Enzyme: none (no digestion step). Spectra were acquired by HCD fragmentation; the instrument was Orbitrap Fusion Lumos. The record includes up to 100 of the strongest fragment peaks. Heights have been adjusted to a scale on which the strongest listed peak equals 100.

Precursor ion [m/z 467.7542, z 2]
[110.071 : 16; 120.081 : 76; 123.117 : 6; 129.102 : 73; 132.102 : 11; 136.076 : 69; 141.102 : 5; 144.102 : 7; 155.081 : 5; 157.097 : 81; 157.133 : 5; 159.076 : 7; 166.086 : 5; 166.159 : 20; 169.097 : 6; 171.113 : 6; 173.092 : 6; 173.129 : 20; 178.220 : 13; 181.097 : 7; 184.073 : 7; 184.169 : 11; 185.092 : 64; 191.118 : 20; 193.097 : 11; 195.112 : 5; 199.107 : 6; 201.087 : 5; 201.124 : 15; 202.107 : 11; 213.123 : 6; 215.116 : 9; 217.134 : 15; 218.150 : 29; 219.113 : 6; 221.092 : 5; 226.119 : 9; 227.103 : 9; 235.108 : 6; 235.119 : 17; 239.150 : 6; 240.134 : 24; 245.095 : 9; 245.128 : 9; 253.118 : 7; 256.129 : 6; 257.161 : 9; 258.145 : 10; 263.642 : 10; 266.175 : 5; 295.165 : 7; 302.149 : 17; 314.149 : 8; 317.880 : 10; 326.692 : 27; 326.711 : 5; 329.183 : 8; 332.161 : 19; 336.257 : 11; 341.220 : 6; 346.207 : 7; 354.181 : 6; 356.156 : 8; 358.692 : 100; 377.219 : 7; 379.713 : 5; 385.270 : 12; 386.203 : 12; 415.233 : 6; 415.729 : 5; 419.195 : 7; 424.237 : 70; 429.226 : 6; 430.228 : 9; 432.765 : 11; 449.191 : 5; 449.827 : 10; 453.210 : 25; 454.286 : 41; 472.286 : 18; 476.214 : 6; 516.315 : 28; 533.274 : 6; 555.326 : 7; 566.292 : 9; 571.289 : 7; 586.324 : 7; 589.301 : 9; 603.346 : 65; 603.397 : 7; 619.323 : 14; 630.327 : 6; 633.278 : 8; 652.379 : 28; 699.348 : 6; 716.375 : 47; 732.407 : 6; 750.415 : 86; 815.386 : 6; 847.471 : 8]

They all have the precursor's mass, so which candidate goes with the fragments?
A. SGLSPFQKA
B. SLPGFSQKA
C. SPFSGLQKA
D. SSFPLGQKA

SPFSGLQKA, option C. The number of matched b and y ions is 6 for A, 6 for B, 12 for C and 7 for D.

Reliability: 0.99
Peak labels: {"y2": 218.150, "y3": 346.207, "y5": 516.315, "y6": 603.346, "y7": 750.415, "y8": 847.471, "y8++": 424.237, "b2": 185.092, "b3": 332.161, "b4": 419.195, "b5": 476.214, "b6": 589.301, "y2-NH3": 201.124, "y3-NH3": 329.183, "y6-NH3": 586.324, "y7-H2O": 732.407, "y8-H2O++": 415.233, "y8-NH3++": 415.729, "b3-H2O": 314.149, "b6-H2O": 571.289, "b7-H2O": 699.348, "a2": 157.097, "internal-SGL-H2O": 240.134, "internal-SGL": 258.145, "internal-SGLQ": 386.203, "internal-PFSGLQ": 630.327, "imm(F)": 120.081}